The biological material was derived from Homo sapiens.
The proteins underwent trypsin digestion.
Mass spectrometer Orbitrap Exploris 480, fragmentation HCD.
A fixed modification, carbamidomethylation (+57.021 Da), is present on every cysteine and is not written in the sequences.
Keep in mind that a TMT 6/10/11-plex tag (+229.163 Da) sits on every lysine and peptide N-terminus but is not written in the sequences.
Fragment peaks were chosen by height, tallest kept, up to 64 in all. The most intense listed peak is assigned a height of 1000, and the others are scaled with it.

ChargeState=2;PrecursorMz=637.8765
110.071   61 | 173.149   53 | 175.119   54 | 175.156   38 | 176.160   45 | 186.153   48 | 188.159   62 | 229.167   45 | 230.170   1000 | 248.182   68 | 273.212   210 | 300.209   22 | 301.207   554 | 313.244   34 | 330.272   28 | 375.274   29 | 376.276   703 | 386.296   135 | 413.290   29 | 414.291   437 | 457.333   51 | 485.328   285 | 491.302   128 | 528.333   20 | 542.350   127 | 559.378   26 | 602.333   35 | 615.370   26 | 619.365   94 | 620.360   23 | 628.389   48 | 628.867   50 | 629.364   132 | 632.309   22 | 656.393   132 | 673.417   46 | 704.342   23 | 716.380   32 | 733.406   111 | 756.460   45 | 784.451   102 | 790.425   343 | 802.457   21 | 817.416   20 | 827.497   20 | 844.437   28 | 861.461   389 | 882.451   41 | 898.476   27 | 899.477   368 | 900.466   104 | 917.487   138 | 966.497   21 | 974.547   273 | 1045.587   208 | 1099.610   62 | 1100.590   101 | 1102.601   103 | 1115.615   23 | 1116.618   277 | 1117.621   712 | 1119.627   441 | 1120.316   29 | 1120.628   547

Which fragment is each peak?
376.276: y1
491.302: y2
619.365: y3
733.406: y4
790.425: y5
861.461: y6
974.547: y7
301.207: b1
414.291: b2
485.328: b3
542.350: b4
656.393: b5
784.451: b6
899.477: b7
602.333: y3-NH3
716.380: y4-NH3
844.437: y6-NH3
882.451: b7-NH3
273.212: a1
386.296: a2
457.333: a3
756.460: a6
628.867: parent-H2O++
629.364: parent-NH3++
230.170: cleaved tag

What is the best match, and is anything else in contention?
ALAGNQDK (confident)

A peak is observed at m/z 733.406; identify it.
The signal at m/z 733.406 is annotated y4: the last 4 residues (NQDK), charge 1+.

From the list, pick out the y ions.
y1, y2, y3, y4, y5, y6 and y7.

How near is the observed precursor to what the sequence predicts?
Using the theoretical m/z of 637.8771, one obtains an error of -0.9 ppm.